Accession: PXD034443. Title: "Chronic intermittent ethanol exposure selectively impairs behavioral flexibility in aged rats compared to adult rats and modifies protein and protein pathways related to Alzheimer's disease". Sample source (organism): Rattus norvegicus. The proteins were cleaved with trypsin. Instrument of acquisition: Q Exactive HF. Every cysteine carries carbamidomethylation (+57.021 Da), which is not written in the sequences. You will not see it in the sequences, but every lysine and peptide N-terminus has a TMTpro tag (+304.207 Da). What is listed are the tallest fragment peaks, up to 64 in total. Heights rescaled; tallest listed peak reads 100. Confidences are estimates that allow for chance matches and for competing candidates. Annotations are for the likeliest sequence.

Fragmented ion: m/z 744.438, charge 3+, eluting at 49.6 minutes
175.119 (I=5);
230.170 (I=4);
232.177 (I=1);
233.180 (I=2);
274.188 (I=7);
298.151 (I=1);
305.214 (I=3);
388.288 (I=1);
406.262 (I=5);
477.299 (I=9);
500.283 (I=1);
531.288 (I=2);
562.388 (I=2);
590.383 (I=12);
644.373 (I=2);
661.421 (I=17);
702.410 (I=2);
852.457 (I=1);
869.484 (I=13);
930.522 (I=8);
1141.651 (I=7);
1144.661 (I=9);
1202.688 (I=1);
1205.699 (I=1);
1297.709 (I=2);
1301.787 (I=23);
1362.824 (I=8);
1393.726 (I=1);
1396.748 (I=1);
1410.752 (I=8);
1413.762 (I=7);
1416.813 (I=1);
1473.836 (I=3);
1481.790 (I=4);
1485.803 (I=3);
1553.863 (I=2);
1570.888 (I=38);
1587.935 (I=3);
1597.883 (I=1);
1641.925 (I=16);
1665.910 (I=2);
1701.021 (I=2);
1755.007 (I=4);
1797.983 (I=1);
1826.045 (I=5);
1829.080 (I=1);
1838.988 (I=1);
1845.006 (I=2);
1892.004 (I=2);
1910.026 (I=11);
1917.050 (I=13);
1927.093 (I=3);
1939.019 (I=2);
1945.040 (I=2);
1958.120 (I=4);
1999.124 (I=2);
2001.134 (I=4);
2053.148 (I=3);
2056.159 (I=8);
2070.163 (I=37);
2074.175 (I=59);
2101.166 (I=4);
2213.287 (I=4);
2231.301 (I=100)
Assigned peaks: y1 +R = 175.12; y2 +V = 274.19; y4 +QE = 531.29; y5 +I = 644.37; y7 +PQ = 869.48; y8 +K = 1301.79; y9 +D = 1416.81; y10 +G = 1473.84; y11 +P = 1570.89; y12 +A = 1641.93; y13 +I = 1755.01; y14 +A = 1826.05; b1 +T = 406.26; b2 +A = 477.30; b3 +I = 590.38; b4 +A = 661.42; b7 +PGD = 930.52; b8 +K = 1362.82; b10 +PQ = 1587.94; b11 +I = 1701.02; b12 +Q = 1829.08; b13 +E = 1958.12; y7-NH3 = 852.46; y11-NH3 = 1553.86; a3 = 562.39; precursor = 2231.30; int. PGDK = 702.41; whole tag = 305.21
Possible peptides:
  TAIAPGDKPQIQEVR (high)
PTMs: only the fixed ones; Formula: C86[13C]14H169N23[15N]4O29; Share of listed intensity explained: 58%; Backbone bonds with an ion: 13 of 14; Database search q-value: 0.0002; Source protein: Anion exchange protein 3 (Slc4a3, P23348); Protein positions: 1060-1074; Protein's organism: Rattus norvegicus; Measured neutral mass: 2230.292 Da